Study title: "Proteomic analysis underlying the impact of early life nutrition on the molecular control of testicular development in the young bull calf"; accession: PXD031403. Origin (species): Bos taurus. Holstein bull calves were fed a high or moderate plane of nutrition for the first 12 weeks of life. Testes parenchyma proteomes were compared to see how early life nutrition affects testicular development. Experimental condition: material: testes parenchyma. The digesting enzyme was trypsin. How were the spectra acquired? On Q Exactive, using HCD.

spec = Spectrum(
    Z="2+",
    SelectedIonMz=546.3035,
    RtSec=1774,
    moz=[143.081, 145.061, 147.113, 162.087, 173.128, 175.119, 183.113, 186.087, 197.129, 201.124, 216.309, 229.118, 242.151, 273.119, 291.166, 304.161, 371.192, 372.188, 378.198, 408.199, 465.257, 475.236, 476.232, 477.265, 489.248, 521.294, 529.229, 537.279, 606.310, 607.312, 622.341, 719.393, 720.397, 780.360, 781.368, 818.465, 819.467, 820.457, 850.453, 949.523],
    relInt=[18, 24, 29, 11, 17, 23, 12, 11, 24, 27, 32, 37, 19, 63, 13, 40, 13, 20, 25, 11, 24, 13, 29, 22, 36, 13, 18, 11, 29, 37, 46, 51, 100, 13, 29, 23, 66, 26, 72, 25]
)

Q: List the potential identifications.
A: AAVEVTSTSVK 0.99

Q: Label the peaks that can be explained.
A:
* 143.081 = b2+
* 147.113 = y1+
* 242.151 = b3+
* 371.192 = b4+
* 521.294 = y5+
* 622.341 = y6+
* 850.453 = y8+
* 949.523 = y9+

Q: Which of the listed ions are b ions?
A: b2, b3 and b4.